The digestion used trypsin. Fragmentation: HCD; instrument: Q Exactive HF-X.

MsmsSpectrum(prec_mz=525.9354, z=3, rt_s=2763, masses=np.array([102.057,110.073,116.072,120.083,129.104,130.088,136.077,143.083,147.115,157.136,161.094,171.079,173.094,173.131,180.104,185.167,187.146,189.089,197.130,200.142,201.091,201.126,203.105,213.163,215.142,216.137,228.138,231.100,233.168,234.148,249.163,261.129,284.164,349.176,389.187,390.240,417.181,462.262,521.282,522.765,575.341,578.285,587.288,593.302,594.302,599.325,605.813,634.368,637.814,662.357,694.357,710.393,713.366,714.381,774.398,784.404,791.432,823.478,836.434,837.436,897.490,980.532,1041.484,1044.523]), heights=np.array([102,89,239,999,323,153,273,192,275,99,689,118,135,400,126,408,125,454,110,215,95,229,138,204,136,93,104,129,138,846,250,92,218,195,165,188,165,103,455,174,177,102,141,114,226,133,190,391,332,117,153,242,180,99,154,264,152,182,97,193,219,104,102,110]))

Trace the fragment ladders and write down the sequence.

The precursor is at m/z 525.9354, its charge is 3+, and its neutral mass is 1574.784 Da.

y series from the C-terminal end, starting value H2O + H+ (19.018):
y1 147.115: +128.097 = K
y2 234.148: +87.033 = S
y3 349.176: +115.028 = D
y4 462.262: +113.086 = L/I
y5 599.325: +137.063 = H
y6 713.366: +114.041 = N
y7 784.404: +71.038 = A
y8 897.490: +113.086 = L/I
y9 1044.523: +147.033 = M(+15.99)
Mass difference, last y ion to MH+: 531.27 = a stretch that the mass alone does not identify

What the steps support is [531.27 Da]M(ox)LANHLDSK; they leave the rest open. L = Leu or Ile.

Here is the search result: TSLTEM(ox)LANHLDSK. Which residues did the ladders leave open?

TSLTE weighs 531.254, for the gap of 531.27.
Its calculated mass is 1574.761 Da, and the precursor gives 1574.784.

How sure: 0.99
Ion assignments: 147.115 = y1 +K, 234.148 = y2 +S, 349.176 = y3 +D, 462.262 = y4 +L, 599.325 = y5 +H, 713.366 = y6 +N, 784.404 = y7 +A, 897.490 = y8 +L, 1044.523 = y9 +M(ox), 522.765 = y9^2, 587.288 = y10^2 +E, 637.814 = y11^2 +T, 694.357 = y12^2 +L, 189.089 = b2 +TS, 129.104 = y1-18, 130.088 = y1-17, 216.137 = y2-18, 980.532 = y9-64, 578.285 = y10-18^2, 605.813 = y11-64^2, 662.357 = y12-64^2, 171.079 = b2-18, 284.164 = b3-18, 161.094 = a2, 102.057 = Imm-E, 110.073 = Imm-H